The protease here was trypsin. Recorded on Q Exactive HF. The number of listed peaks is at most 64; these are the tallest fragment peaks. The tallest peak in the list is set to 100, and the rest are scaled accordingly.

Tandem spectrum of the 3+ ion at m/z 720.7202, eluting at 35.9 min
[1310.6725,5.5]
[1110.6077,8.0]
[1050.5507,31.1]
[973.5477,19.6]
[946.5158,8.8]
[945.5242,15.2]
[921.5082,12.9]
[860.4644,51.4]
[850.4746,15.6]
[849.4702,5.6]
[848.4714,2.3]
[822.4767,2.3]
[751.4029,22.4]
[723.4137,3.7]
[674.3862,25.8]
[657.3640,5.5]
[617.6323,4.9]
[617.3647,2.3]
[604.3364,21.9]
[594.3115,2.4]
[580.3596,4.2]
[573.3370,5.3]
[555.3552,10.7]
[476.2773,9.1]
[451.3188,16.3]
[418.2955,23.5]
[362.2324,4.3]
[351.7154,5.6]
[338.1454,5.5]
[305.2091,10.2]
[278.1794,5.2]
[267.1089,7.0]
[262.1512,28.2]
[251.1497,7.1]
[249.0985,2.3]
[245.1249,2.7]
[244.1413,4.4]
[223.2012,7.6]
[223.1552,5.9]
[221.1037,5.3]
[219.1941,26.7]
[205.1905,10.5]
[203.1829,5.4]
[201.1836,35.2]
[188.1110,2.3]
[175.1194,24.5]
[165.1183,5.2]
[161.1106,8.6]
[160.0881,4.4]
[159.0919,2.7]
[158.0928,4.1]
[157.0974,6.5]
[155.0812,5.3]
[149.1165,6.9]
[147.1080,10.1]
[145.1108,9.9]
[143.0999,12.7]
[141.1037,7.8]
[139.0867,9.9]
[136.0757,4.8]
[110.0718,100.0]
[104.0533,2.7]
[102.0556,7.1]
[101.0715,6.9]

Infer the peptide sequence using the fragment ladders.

The precursor at m/z 720.7202, charge 3+, has a neutral mass of 2159.139 Da.

Stepping through the y ions from the C-terminus, beginning from water plus a proton (19.018):
y1 175.1194: +156.1016 = R
y2 262.1512: +87.0318 = S
y 617.3647: +355.2135 = unidentified residues
y 674.3862: +57.0215 = G
y 860.4644: +186.0782 = W
y 973.5477: +113.0833 = L/I
y 1110.6077: +137.0600 = H
y 1310.6725: +200.0648 = tentatively A + E, or C + P, order unknown
Whole peptide (MH+) minus the last y ion: 849.47 = unidentified residues

b-ion ladder, read starting at the N-terminus, from a single proton (1.007):
b1 362.2324: +361.2251 = G with the terminal +304.21
b2 476.2773: +114.0449 = N
b3 604.3364: +128.0591 = Q
b4 751.4029: +147.0665 = F
b5 850.4746: +99.0717 = V
b6 921.5082: +71.0336 = A
b7 1050.5507: +129.0425 = E

The steps fix [iTRAQ8plex]-GNQFVAEHLWG[355.2135 Da]SR, where a mass stands for residues that they leave open. Mass does not tell L from I, so L stands for either.

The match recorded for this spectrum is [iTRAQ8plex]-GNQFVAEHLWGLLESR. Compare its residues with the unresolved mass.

355.2135: LLE, 355.211 by calculation
Whole peptide: calculated 2159.143 Da, measured 2159.139.

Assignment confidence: high, 99%
Annotation: 175.1194 y1, 262.1512 y2, 617.3647 y5, 674.3862 y6, 860.4644 y7, 973.5477 y8, 1110.6077 y9, 1310.6725 y11, 362.2324 b1, 476.2773 b2, 604.3364 b3, 751.4029 b4, 850.4746 b5, 921.5082 b6, 1050.5507 b7, 594.3115 b8++, 158.0928 y1-NH3, 244.1413 y2-H2O, 245.1249 y2-NH3, 657.3640 y6-NH3, 723.4137 a4, 822.4767 a5, 223.1552 int HL-CO, 249.0985 int EH-H2O, 251.1497 int HL, 267.1089 int EH, 338.1454 int AEH, 101.0715 Imm-Q, 102.0556 Imm-E, 110.0718 Imm-H, 159.0919 Imm-W